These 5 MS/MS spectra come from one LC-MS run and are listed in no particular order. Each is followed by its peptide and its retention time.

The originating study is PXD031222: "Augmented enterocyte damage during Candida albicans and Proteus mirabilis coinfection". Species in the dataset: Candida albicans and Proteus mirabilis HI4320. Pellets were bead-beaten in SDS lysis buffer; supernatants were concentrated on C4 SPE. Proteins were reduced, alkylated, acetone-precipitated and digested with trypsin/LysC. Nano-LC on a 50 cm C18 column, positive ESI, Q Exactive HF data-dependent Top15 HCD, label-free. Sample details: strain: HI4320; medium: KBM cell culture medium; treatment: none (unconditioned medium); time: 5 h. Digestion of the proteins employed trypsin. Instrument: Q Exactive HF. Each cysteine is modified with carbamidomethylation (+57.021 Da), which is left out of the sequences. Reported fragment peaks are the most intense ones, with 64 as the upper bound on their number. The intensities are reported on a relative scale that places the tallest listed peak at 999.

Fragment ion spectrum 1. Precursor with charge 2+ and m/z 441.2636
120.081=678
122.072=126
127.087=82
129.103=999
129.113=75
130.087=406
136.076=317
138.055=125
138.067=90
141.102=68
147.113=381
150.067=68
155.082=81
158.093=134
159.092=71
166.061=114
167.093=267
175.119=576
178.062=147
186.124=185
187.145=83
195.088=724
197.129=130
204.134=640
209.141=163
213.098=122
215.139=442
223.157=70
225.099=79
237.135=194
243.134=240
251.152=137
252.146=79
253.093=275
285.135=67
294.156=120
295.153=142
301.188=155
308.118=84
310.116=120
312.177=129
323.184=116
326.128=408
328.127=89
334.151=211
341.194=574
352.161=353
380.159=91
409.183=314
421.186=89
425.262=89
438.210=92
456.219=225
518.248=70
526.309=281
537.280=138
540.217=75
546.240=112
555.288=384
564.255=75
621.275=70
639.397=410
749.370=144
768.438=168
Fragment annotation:
175.119: y1 +R
312.177: y2 +H
425.262: y3 +I
526.309: y4 +T
639.397: y5 +L
768.438: y6 +E
243.134: b2 +LE
158.093: y1-NH3
295.153: y2-NH3
215.139: a2
129.113: imm R
Potential peptides:
1. LELTIHR [confident]
Recorded at 35.5 min

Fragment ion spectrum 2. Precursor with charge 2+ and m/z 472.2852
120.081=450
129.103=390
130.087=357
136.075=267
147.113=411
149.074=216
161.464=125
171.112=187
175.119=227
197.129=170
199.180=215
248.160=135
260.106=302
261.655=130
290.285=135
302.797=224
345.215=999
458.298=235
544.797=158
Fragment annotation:
147.113: y1 +K
248.160: y2 +T
345.215: y3 +P
458.298: y4 +L
260.106: b2 +MQ
129.103: y1-H2O
130.087: y1-NH3
Potential peptides:
1. MQIILPTK [confident]
Recorded at 65.8 min

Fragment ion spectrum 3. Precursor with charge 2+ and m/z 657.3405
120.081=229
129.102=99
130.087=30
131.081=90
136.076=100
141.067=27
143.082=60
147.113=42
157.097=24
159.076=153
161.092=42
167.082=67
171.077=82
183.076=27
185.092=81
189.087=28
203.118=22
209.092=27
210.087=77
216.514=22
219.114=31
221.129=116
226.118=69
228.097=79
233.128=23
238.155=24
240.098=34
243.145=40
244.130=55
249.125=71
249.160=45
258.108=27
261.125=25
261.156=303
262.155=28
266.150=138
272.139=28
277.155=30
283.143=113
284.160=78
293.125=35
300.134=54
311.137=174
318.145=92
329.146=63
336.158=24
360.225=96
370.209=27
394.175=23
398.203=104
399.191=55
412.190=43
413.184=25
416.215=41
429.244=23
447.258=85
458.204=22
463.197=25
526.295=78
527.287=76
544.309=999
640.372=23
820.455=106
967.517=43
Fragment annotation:
147.113: y1 +K
261.156: y2 +N
360.225: y3 +V
447.258: y4 +S
544.309: y5 +P
820.455: y7 +YI
967.517: y8 +F
159.076: b2 +AS
129.102: y1-H2O
130.087: y1-NH3
243.145: y2-H2O
244.130: y2-NH3
429.244: y4-H2O
526.295: y5-H2O
527.287: y5-NH3
640.372: y6-NH3
141.067: b2-H2O
228.097: b3-H2O
329.146: b4-H2O
131.081: a2
157.097: internal-PS-CO
161.092: internal-ST-CO
167.082: internal-PS-H2O
171.077: internal-ST-H2O
185.092: internal-PS
189.087: internal-ST
221.129: internal-TF-CO
249.125: internal-TF
249.160: internal-YI-CO
266.150: internal-PSV-H2O
277.155: internal-YI
283.143: internal-FY-CO
284.160: internal-PSV
311.137: internal-FY
318.145: internal-STF-H2O
336.158: internal-STF
394.175: internal-TFY-H2O
398.203: internal-PSVN
412.190: internal-TFY
120.081: imm F
136.076: imm Y
Potential peptides:
1. ASSTFYIPSVNK [confident]
Recorded at 72.0 min

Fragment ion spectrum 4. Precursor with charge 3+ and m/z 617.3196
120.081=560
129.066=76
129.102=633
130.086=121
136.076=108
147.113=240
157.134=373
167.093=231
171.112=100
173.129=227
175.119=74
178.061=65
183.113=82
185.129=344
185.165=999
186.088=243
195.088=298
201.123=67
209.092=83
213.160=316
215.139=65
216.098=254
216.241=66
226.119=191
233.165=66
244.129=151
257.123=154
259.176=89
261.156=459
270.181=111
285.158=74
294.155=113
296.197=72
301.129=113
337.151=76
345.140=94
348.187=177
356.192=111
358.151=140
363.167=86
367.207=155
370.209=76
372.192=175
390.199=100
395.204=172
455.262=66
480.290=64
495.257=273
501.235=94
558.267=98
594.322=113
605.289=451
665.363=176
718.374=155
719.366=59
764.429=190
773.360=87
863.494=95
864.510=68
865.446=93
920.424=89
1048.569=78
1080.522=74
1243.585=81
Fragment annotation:
147.113: y1 +K
261.156: y2 +N
390.199: y3 +E
605.289: y5 +SQ
718.374: y6 +I
865.446: y7 +F
1243.585: y10 +YSQ
213.160: b2 +VL
129.102: y1-H2O
130.086: y1-NH3
244.129: y2-NH3
372.192: y3-H2O
501.235: y4-NH3
296.197: b3-H2O
185.165: a2
294.155: internal-VGH
345.140: internal-SQE
358.151: internal-GHY
363.167: internal-SQF
395.204: internal-TVGH
120.081: imm F
136.076: imm Y
Potential peptides:
1. VLTVGHYSQFISQENK [confident]
Further peaks fit a co-eluting peptide: IAGQVVAVFSNK (2+, m/z 616.85): b2 185.129, y3 348.187, b4 370.209, y4 495.257, y5 594.322, y6 665.363, y7 764.429, y8 863.494
Recorded at 67.5 min

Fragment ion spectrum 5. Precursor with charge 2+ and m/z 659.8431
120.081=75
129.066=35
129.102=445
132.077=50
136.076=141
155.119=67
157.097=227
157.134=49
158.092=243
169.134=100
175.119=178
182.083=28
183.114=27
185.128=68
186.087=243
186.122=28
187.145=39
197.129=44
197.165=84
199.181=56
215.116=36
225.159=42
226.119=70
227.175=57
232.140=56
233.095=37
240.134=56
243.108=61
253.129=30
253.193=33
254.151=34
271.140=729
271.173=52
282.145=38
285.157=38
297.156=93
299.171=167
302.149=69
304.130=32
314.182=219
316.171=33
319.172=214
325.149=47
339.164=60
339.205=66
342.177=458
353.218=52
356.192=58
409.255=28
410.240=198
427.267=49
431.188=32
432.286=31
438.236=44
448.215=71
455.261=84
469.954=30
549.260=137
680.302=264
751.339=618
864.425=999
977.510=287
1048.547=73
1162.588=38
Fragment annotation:
175.119: y1 +R
232.140: y2 +G
319.172: y3 +S
448.215: y4 +E
549.260: y5 +T
680.302: y6 +M
751.339: y7 +A
864.425: y8 +I
977.510: y9 +I
1048.547: y10 +A
1162.588: y11 +N
157.097: b2 +GV
271.140: b3 +N
342.177: b4 +A
455.261: b5 +I
158.092: y1-NH3
215.116: y2-NH3
302.149: y3-NH3
431.188: y4-NH3
253.129: b3-H2O
325.149: b4-NH3
438.236: b5-NH3
129.102: a2
314.182: a4
427.267: a5
157.134: internal-AI-CO
185.128: internal-AI
186.087: internal-NA
199.181: internal-II-CO
227.175: internal-II
233.095: internal-MT
285.157: internal-VNA
299.171: internal-NAI
304.130: internal-AMT
316.171: internal-IAM
Potential peptides:
1. GVNAIIAMTESGR [confident]
Recorded at 80.6 min